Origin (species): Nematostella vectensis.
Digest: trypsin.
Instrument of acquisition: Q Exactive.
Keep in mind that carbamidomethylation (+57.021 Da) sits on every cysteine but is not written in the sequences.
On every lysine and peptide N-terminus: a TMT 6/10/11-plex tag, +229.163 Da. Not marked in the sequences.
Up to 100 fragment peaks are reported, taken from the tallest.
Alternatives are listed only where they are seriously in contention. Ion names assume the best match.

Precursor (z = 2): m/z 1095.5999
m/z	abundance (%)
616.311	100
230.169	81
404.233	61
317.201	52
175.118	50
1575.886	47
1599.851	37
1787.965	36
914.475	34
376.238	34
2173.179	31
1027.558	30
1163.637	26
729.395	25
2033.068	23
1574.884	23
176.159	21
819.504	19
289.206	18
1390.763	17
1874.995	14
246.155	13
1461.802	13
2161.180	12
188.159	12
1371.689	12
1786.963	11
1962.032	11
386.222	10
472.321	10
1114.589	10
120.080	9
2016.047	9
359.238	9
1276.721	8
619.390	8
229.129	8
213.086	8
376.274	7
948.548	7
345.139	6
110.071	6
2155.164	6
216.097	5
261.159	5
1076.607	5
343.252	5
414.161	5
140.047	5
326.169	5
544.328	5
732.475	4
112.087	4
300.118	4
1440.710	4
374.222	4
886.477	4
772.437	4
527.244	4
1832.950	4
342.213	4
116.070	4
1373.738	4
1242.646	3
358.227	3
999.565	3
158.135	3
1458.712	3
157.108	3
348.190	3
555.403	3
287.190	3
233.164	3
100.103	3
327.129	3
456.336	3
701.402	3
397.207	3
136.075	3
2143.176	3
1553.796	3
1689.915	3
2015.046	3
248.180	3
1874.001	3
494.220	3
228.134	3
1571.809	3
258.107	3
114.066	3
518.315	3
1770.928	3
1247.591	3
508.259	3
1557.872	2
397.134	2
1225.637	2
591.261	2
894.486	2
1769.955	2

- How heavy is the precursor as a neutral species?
  Subtract 1.00728 from the m/z and multiply the result by 2: 2189.185 Da.

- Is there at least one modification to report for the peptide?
  Modifications to report: none.

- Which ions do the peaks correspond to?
  616.311 b4+ | 230.169 cleaved tag | 404.233 b2+ | 317.201 b1+ | 175.118 y1+ | 914.475 b7+ | 376.238 a2+ | 1027.558 b8+ | 1163.637 y10+ | 729.395 b5+ | 1574.884 y14+ | 819.504 y7+ | 289.206 a1+ | 1390.763 y12+ | 246.155 y2+ | 1461.802 y13+ | 1371.689 b11+ | 1786.963 y16+ | 386.222 b2-H2O+ | 472.321 y4+ | 1114.589 b9+ | 120.080 imm(F) | 359.238 y3+ | 1276.721 y11+ | 619.390 y5+ | 229.129 y2-NH3+ | 213.086 internal PD | 948.548 y8+ | 345.139 internal SQE | 216.097 internal SQ | 261.159 internal LF | 1076.607 y9+ | 326.169 internal PDL | 732.475 y6+ | 112.087 imm(R-NH3) | 300.118 internal SPD | 1440.710 b12-H2O+ | 886.477 a7+ | 342.213 y3-NH3+ | 1373.738 y12-NH3+ | 1242.646 b10+ | 999.565 a8+ | 1458.712 b12+ | 157.108 y1-H2O+ | 348.190 internal SLF | 233.164 internal LF-CO | 327.129 internal SQE-H2O | 701.402 a5+ | 397.207 internal PDLA | 1553.796 b13-H2O+ | 1689.915 y15+ | 1874.001 y17+ | 228.134 internal NI | 1571.809 b13+ | 258.107 internal QE

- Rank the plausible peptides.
  SSPDLANISQESLFLIAR (high)

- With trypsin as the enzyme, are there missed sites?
  Missed sites: 0.